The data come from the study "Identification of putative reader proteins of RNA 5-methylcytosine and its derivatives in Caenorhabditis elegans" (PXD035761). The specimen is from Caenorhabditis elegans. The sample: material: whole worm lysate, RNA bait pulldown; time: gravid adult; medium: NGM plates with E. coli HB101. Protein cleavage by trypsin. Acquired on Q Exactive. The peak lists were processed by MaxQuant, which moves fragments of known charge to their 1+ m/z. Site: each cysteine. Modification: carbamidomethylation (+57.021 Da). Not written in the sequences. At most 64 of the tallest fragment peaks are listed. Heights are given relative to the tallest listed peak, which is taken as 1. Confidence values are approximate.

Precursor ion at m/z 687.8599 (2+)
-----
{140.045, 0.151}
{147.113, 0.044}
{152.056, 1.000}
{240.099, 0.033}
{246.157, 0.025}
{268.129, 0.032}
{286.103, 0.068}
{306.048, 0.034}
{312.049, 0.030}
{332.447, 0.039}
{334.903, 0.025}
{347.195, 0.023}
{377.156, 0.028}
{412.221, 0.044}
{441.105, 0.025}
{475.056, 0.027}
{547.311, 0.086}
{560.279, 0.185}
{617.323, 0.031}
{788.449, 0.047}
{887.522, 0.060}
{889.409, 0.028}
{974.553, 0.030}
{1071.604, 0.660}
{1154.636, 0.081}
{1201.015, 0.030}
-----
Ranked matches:
  DSTPSVQISIAEK (prob. 99%)
Modified residues: none | Formula: C58H99N15O23 | Mass error: +1.0 ppm | Backbone bonds with an ion: 7 of 12 | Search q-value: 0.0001 | Protein: Tat-binding homolog 7 (lex-1, P54816) | Taxon: Caenorhabditis elegans
Ion assignments: 147.113 -> y1, 347.195 -> y3, 547.311 -> y5, 788.449 -> y7, 887.522 -> y8, 974.553 -> y9, 1071.604 -> y10, 1154.636 -> y11-H2O, 286.103 -> b3-H2O, 412.221 -> int PSVQ